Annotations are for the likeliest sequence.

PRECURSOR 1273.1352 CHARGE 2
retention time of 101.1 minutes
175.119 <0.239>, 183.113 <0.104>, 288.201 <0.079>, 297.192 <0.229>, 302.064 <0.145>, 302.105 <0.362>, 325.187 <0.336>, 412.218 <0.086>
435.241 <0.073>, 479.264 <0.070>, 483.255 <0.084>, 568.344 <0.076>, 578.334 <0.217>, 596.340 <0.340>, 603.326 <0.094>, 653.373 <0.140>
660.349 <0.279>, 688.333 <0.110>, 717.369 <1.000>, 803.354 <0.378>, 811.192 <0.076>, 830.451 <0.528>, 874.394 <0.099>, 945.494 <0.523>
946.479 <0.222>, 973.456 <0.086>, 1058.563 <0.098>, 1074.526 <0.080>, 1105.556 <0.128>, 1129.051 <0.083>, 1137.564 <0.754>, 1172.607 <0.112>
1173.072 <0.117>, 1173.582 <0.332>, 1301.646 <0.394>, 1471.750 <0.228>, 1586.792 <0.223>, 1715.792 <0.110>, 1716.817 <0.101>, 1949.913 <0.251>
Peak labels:
  175.119 y1
  183.113 b2-H2O
  288.201 y2
  325.187 PGGI internal
  412.218 PGGIS internal
  435.241 y3
  483.255 b6
  568.344 a7
  578.334 b7-H2O
  596.340 b7
  603.326 y5
  653.373 y7-CH4SO
  660.349 y6
  717.369 y7
  830.451 b9
  945.494 y9
  1058.563 y10
  1074.526 b11
  1105.556 y22-CH4SO²⁺
  1129.051 y22-NH3²⁺
  1137.564 y22²⁺
  1172.607 y11
  1173.072 y23²⁺
  1301.646 y12
  1471.750 y14
  1586.792 y15
  1715.792 b17
  1949.913 y18
Best match: VTAPGGISFEDGIENIDIGGPAM[+15.9949]IR [near certain, 99%]
Error: +1.1 ppm | Matched intensity: 75% | Backbone bonds with an ion: 18 of 24 | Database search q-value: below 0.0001 | Observed mass: 2544.256 Da

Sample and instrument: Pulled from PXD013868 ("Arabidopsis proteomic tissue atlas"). Source species: Arabidopsis thaliana. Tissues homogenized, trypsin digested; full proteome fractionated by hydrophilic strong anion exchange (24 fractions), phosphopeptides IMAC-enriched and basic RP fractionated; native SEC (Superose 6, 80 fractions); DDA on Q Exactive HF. The digest was prepared with trypsin. For these measurements the instrument was Q Exactive HF and fragmentation was done by HCD.